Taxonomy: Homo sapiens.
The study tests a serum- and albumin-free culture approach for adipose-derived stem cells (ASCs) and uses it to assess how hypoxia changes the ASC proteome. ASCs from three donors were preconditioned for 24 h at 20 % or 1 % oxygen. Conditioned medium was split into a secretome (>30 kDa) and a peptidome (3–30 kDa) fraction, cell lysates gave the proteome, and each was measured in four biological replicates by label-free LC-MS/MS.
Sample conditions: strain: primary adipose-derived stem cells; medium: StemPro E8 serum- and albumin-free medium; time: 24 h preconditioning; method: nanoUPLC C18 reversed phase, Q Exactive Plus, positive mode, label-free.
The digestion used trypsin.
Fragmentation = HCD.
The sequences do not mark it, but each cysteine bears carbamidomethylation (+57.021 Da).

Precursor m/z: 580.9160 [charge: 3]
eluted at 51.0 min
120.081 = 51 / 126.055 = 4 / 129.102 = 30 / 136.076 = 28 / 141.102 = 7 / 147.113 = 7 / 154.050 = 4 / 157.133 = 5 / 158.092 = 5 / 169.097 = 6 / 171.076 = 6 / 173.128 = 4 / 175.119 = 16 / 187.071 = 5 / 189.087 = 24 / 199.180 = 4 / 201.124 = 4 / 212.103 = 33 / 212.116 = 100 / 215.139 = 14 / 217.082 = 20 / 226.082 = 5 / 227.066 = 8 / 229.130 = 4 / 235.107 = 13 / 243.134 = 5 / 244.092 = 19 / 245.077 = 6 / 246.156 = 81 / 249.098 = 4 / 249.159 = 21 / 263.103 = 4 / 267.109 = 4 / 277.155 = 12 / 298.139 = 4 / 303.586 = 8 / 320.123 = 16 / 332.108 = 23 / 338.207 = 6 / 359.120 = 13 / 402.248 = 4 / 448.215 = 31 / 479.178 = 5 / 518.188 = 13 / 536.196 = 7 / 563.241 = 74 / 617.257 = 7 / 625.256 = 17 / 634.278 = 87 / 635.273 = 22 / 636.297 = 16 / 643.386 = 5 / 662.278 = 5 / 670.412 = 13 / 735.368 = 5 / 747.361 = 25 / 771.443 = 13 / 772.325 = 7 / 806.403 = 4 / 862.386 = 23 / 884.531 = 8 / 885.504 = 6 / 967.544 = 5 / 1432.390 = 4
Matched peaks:
175.119,y1
246.156,y2
448.215,y4
563.241,y5
634.278,y6
747.361,y7
862.386,y8
217.082,b2
332.108,b3
479.178,b4
536.196,b5
158.092,y1-NH3
229.130,y2-NH3
518.188,b5-H2O
617.257,b6-H2O
189.087,a2
187.071,internal-AD
226.082,internal-NE-H2O
227.066,internal-ED-H2O
235.107,internal-DF-CO
244.092,internal-NE
245.077,internal-ED
263.103,internal-DF
320.123,internal-DFG
359.120,internal-NED
120.081,imm. F
Ranking:
  SEDFGVNEDLADSDAR with an M+1 precursor: good
Modifications: none | Formula: C70H106N20O32 | Calculated monoisotopic mass: 1738.7282 Da | Matched intensity: 56% | Source protein: Annexin A1 (ANXA1, P04083) | Position in protein: 189-204 | Organism: Homo sapiens | Observed mass: 1739.726 Da (M+1 peak) | Order not shown by the fragments: S1-E2, V6-E8, S13-D14